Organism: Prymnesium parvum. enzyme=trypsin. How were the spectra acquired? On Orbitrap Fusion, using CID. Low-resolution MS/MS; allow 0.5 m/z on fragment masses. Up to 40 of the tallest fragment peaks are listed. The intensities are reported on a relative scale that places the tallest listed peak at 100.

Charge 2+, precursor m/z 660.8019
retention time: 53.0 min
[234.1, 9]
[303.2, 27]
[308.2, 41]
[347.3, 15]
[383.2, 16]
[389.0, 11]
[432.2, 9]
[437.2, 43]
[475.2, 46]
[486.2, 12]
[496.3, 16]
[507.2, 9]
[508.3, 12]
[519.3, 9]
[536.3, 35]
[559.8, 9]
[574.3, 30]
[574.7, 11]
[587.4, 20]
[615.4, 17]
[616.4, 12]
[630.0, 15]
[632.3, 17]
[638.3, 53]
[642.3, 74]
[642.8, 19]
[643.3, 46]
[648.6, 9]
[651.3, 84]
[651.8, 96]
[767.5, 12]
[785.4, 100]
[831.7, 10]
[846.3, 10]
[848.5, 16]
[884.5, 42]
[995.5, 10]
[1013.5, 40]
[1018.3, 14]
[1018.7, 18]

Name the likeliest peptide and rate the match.
FC(cam)EVFYGDRK
Posterior probability: 0.99

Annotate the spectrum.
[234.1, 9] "n/a"
[303.2, 27] "y2"
[308.2, 41] "b2"
[347.3, 15] "n/a"
[383.2, 16] "n/a"
[389.0, 11] "n/a"
[432.2, 9] "n/a"
[437.2, 43] "b3"
[475.2, 46] "y4"
[486.2, 12] "n/a"
[496.3, 16] "n/a"
[507.2, 9] "y8 2+"
[508.3, 12] "a4"
[519.3, 9] "n/a"
[536.3, 35] "b4"
[559.8, 9] "n/a"
[574.3, 30] "n/a"
[574.7, 11] "n/a"
[587.4, 20] "y9 2+"
[615.4, 17] "n/a"
[616.4, 12] "n/a"
[630.0, 15] "n/a"
[632.3, 17] "n/a"
[638.3, 53] "y5"
[642.3, 74] "n/a"
[642.8, 19] "n/a"
[643.3, 46] "n/a"
[648.6, 9] "n/a"
[651.3, 84] "n/a"
[651.8, 96] "p-H2O 2+"
[767.5, 12] "n/a"
[785.4, 100] "y6"
[831.7, 10] "n/a"
[846.3, 10] "b6"
[848.5, 16] "n/a"
[884.5, 42] "y7"
[995.5, 10] "y8-H2O"
[1013.5, 40] "y8"
[1018.3, 14] "n/a"
[1018.7, 18] "n/a"

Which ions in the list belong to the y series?
y2, y4, y5, y6, y7, y8 and y9.

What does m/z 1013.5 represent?
The ion observed at m/z 1013.5 is y8. It represents the last 8 residues (EVFYGDRK), charge 1+.